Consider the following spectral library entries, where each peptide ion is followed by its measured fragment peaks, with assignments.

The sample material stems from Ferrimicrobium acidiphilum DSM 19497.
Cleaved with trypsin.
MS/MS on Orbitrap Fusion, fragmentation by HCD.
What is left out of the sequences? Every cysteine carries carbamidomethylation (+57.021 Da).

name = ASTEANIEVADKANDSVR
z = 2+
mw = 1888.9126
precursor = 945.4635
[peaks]
173.39|32.4
173.41|19.2
216.47|11.0
361.22|28.9 = y3
661.33|14.0 = y6
751.38|26.4 = y14^2
789.42|31.9 = y7
815.90|24.8 = y15^2
866.94|23.4
904.45|44.2 = y8
936.46|21.0 = p-H2O^2
936.95|63.8 = p-NH3^2
975.49|64.4 = y9
1074.55|45.2 = y10
1203.60|100.0 = y11
1264.61|20.6
1316.68|29.8 = y12
1430.74|27.0 = y13
1529.71|22.9 = b15
END
Confidence: near certain, 99%